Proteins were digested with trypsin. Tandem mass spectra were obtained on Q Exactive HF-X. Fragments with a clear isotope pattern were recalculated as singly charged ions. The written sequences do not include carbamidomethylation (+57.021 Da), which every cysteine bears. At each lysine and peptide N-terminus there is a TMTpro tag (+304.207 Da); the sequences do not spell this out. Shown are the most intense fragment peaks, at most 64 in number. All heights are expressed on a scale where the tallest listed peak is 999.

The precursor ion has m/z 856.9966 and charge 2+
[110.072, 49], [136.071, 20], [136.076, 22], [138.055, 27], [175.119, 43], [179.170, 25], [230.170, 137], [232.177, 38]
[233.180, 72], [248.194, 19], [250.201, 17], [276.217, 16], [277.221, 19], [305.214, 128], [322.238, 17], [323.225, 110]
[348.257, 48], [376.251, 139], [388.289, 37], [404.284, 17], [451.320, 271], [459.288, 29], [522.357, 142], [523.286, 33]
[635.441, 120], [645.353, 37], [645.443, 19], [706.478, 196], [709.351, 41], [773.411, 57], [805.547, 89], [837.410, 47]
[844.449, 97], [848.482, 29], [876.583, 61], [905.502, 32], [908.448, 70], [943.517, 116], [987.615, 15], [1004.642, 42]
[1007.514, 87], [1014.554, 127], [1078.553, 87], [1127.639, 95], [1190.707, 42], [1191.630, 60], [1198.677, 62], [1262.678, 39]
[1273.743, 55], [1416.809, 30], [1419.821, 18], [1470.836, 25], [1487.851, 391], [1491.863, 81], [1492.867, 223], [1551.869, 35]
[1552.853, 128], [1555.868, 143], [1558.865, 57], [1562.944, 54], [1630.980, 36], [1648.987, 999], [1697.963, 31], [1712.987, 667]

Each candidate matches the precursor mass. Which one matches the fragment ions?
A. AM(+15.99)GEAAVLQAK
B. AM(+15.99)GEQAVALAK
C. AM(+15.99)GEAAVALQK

Best fit: B

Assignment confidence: firm, 99%
Marked peaks:
1712.99: precursor
451.32: y1
706.48: y4
522.36: y2
376.25: b1
305.21: tag ion
1014.55: b8-CH4SO
635.44: y3
943.52: b7-CH4SO
844.45: b6-CH4SO
1127.64: b9-CH4SO
805.55: y5
1007.51: b7
1078.55: b8
908.45: b6
1198.68: b10-CH4SO
876.58: y6
1191.63: b9
773.41: b5-CH4SO
1273.74: y10-CH4SO
348.26: a1
837.41: b5
1004.64: y7
1190.71: y9
709.35: b4
1262.68: b10
645.35: b4-CH4SO
523.29: b2
848.48: precursor-NH3++
459.29: b2-CH4SO
987.62: y7-NH3